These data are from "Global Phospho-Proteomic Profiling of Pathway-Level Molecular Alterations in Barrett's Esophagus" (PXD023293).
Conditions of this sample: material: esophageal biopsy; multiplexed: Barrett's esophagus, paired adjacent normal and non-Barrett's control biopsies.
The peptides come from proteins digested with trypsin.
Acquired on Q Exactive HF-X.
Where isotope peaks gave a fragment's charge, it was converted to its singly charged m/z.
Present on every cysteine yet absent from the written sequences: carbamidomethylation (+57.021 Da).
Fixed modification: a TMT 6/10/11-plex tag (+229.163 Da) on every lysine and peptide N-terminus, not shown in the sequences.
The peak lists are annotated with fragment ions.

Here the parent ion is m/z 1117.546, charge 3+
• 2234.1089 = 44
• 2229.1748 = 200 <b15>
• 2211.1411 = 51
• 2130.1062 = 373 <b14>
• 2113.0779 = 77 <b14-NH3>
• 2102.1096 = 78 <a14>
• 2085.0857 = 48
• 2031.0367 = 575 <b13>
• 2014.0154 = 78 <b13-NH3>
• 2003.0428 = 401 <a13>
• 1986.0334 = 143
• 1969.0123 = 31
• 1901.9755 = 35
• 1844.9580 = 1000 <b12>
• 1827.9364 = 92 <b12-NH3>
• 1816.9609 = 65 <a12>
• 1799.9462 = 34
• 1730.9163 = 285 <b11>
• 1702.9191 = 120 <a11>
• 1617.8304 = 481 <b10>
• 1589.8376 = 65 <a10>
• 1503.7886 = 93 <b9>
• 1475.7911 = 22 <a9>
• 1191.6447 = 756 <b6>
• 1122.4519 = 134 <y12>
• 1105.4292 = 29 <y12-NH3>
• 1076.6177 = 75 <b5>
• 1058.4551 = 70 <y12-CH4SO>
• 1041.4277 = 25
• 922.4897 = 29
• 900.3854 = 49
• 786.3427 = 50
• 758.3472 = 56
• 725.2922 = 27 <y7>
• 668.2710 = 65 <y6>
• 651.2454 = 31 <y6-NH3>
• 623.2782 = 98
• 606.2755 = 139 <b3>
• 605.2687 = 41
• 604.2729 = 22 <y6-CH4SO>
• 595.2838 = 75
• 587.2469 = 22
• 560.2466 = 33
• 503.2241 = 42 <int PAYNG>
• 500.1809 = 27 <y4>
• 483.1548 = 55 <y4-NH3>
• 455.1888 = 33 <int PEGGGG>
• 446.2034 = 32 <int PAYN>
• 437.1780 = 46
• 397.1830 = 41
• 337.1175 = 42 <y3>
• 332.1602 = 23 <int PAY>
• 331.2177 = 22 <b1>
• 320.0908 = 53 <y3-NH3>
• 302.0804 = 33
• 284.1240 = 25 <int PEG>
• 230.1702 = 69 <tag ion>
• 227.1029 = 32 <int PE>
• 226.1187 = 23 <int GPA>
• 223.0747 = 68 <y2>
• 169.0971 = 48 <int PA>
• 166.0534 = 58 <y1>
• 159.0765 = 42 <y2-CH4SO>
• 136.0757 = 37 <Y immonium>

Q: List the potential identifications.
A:
1. TCDIKDPSQNINWVVPEGGGGPAYNGM[+15.9949] (confidence 0.99)

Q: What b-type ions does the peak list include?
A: b1, b3, b5, b6, b9, b10, b11, b12, b13, b14 and b15.

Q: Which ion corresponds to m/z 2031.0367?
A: At m/z 2031.0367 the ion is b13, which denotes the first 13 residues (TCDIKDPSQNINW), charge 1+.

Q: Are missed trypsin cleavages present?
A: Total missed: 1 (after K5).